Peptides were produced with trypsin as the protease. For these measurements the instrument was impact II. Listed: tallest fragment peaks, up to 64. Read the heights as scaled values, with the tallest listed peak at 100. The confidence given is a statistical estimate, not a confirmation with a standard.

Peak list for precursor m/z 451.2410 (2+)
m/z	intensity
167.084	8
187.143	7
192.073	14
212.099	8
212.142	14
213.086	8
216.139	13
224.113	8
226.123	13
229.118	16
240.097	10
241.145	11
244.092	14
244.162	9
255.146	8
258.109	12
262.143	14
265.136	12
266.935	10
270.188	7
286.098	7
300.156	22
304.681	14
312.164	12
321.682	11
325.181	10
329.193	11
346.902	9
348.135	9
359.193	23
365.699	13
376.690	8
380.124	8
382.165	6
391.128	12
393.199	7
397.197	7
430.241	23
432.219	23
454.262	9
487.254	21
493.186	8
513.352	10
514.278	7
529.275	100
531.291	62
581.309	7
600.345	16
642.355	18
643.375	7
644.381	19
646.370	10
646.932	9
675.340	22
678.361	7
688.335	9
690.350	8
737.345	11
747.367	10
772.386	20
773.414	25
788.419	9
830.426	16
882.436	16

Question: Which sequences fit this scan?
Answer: AGEITTGPR (prob. 99%)

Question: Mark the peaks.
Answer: y3 329.193; y4 430.241; y5 531.291; y6 644.381; y7 773.414; y8 830.426; b3 258.109; y2-NH3 255.146; y3-NH3 312.164; b3-H2O 240.097; internal-GEI 300.156